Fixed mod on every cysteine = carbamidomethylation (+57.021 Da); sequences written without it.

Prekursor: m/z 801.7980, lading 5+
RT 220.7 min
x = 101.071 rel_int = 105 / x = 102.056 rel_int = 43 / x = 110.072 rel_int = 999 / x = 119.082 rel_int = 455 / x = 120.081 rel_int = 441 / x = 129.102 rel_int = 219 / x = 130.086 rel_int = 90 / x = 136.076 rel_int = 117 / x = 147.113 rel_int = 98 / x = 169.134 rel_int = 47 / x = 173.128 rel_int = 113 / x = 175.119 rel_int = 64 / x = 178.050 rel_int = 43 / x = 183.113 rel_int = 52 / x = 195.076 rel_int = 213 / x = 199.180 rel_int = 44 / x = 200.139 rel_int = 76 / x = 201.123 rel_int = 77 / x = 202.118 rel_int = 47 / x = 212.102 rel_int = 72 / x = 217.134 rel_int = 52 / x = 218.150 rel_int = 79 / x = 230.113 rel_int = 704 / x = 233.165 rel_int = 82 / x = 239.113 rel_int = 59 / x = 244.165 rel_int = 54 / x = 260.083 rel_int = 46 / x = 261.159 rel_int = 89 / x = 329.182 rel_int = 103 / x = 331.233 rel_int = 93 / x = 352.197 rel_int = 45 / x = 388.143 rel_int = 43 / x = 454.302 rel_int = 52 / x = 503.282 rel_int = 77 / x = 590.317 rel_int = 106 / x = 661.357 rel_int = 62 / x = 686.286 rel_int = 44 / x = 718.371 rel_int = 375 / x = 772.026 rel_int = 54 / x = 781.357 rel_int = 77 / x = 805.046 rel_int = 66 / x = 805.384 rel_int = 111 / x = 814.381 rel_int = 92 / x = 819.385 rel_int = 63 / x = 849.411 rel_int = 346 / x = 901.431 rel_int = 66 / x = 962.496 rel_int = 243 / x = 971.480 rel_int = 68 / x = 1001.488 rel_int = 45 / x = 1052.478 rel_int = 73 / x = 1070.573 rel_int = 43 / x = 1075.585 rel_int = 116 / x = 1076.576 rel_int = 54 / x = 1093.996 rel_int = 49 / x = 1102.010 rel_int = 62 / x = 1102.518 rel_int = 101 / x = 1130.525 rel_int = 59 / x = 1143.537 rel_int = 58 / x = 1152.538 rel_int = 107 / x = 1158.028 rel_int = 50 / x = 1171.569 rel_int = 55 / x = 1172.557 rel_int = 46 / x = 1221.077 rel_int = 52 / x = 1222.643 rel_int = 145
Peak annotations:
ion	m/z
y1	147.113
y2	218.150
y3	331.233
y5	503.282
y6	590.317
y7	661.357
y8	718.371
y9	849.411
y10	962.496
y11	1075.585
y12	1222.643
b2	230.113
b3	329.182
y1-H2O	129.102
y1-NH3	130.086
y2-H2O	200.139
y2-NH3	201.123
b2-H2O	212.102
a2	202.118
internal LF-CO	233.165
internal TH	239.113
internal LF	261.159
internal THI	352.197
imm(Q)	101.071
imm(E)	102.056
imm(H)	110.072
imm(F)	120.081
Assignment: TQVCGILREELFQGDAFHQSDTHIFIIMGASGDLAK
Chance of being right: 0.90
Not ruled out: n/a
Mods: only the fixed ones | Calculated monoisotopic mass: 4003.9561 Da | Bond coverage: 13 of 35 | Protein match: Glucose-6-phosphate 1-dehydrogenase (G6PD, P11413) | Position in protein: 10-45 | Measured neutral mass: 4003.954 Da | Residues the ladder does not order: T1-Q2, C4-I24, G32-D33

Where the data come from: In terms of species, the sample is from Homo sapiens. Experimental condition: material: peripheral blood mononuclear cells; treatment: inflammatory stimulation; extract: cytoplasmic protein fraction; method: Q Exactive, shotgun LC-MS/MS. Proteins were proteolysed with trypsin. Frag. method: HCD.